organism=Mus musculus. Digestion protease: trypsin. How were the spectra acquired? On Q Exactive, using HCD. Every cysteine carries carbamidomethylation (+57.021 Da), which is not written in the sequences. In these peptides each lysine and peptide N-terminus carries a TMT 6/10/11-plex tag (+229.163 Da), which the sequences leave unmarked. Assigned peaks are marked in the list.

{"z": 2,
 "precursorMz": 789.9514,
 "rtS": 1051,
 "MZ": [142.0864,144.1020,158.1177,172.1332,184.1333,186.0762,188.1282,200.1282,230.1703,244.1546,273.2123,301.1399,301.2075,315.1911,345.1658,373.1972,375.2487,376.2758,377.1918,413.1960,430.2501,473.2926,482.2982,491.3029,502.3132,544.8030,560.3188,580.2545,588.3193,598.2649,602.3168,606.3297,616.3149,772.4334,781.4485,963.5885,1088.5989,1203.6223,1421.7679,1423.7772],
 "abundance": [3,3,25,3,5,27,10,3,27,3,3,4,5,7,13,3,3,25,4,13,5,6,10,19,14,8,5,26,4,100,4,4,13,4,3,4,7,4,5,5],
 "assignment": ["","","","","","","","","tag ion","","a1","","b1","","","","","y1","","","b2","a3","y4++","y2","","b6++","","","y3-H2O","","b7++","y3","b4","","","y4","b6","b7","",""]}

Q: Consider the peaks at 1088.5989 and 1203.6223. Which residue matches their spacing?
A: The spacing comes out at 115.0234. That corresponds to aspartate (D), residue mass 115.0269.

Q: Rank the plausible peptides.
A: AEADKN[Deamidated]DK (prob. 99%)

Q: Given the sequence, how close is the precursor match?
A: Computed m/z 789.9507, giving +0.8 ppm error.

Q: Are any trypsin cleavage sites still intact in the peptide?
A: 1 skipped, after K5.

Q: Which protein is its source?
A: Heat shock protein HSP 90-alpha (Hsp90aa1, P07901), residues 651 to 658; the same sequence is also encoded elsewhere (other genes: 1).

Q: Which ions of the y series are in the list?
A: y1, y2, y3 and y4.